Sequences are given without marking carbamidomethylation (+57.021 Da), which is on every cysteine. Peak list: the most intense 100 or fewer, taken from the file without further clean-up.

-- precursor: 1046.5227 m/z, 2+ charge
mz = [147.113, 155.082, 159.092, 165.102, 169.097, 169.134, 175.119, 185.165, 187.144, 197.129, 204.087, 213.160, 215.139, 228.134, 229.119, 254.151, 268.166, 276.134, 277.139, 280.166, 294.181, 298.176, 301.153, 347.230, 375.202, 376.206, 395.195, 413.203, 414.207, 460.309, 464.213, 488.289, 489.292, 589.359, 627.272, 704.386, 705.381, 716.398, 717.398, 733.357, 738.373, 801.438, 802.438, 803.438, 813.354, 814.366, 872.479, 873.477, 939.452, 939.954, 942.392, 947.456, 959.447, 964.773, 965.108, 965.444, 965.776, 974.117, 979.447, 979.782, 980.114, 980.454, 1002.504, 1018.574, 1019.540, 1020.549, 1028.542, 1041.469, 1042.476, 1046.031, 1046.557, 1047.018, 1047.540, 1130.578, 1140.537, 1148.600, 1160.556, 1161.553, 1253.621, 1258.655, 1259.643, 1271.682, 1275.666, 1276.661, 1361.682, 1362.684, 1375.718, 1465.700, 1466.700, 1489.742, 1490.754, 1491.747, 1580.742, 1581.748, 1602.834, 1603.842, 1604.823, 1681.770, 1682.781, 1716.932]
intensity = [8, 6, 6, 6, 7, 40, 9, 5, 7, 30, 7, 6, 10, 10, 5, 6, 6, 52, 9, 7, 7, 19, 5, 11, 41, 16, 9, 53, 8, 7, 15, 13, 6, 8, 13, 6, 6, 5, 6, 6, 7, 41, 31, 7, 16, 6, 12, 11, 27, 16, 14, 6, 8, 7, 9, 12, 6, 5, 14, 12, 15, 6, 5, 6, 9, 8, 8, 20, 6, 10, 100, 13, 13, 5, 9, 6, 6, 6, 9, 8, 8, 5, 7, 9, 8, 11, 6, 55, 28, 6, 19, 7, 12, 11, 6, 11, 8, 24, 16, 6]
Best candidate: LTPVTDPDLVVEWYYN(-17.03)GK
Confidence in the match: moderate, 65%
Could also be: n/a
Peak labels: y12 (1465.70), internal PVTD (413.20), b2-H2O (197.13), y12 M+1 (1466.70), y16++ (939.45), y14 (1681.77), y8 (1041.47), internal TPV (298.18), y16++ M+1 (939.95), y14 M+1 (1682.78), y6 (813.35), y4 (464.21), y7 (942.39), y5 (627.27), y13 (1580.74), y13 M+1 (1581.75), b2 (215.14), y9 (1140.54), y10 (1253.62), internal PVTD M+1 (414.21), y1 (147.11), a2 (187.14), b3-H2O (294.18), internal TPV-H2O (280.17), y8 M+1 (1042.48), y12++ (733.36), immonium W (159.09), y3 (301.15)

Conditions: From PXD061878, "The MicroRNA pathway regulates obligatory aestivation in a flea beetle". Sample species: Psylliodes chrysocephalus. The sample: material: whole body, adult females (pool of 4). Proteins were cut into peptides with trypsin. The instrument was Q Exactive, and the fragmentation method was HCD.